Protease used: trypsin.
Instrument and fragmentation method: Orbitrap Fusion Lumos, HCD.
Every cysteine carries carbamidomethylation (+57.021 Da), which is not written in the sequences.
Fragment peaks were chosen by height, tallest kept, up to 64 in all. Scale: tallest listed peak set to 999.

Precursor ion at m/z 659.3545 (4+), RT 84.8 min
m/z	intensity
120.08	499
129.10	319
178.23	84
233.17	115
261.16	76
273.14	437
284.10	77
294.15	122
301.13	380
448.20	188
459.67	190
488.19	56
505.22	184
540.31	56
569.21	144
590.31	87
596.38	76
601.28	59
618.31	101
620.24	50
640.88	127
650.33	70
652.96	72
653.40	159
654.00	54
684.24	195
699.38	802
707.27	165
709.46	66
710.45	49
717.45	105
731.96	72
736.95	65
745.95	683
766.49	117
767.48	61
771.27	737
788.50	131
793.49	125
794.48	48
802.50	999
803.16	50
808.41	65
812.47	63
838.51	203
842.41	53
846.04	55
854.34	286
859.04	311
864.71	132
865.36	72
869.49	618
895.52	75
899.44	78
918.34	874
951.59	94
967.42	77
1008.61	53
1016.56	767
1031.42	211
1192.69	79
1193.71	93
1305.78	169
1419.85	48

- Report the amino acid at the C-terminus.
  It is lysine (K).

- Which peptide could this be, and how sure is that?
  1. GIKPVTLELGGKSPLIIFSDCDM(+15.99)K (confidence 99%)

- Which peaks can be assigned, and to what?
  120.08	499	Imm-F
129.10	319	y1-H2O
178.23	84	unassigned
233.17	115	int IF-CO
261.16	76	int IF
273.14	437	unassigned
284.10	77	unassigned
294.15	122	y2
301.13	380	unassigned
448.20	188	unassigned
459.67	190	y7²⁺
488.19	56	unassigned
505.22	184	unassigned
540.31	56	unassigned
569.21	144	y4
590.31	87	unassigned
596.38	76	b6
601.28	59	unassigned
618.31	101	unassigned
620.24	50	y5-CH4SO
640.88	127	b13²⁺
650.33	70	unassigned
652.96	72	unassigned
653.40	159	unassigned
654.00	54	unassigned
684.24	195	y5
699.38	802	unassigned
707.27	165	y6-CH4SO
709.46	66	b7
710.45	49	unassigned
717.45	105	unassigned
731.96	72	unassigned
736.95	65	b15-H2O²⁺
745.95	683	b15²⁺
766.49	117	unassigned
767.48	61	unassigned
771.27	737	y6
788.50	131	unassigned
793.49	125	b16-H2O²⁺
794.48	48	unassigned
802.50	999	b16²⁺
803.16	50	unassigned
808.41	65	unassigned
812.47	63	unassigned
838.51	203	b8
842.41	53	y15²⁺
846.04	55	unassigned
854.34	286	y7-CH4SO
859.04	311	b17²⁺
864.71	132	unassigned
865.36	72	unassigned
869.49	618	unassigned
895.52	75	unassigned
899.44	78	unassigned
918.34	874	y7
951.59	94	b9
967.42	77	y8-CH4SO
1008.61	53	b10
1016.56	767	unassigned
1031.42	211	y8
1192.69	79	unassigned
1193.71	93	unassigned
1305.78	169	unassigned
1419.85	48	unassigned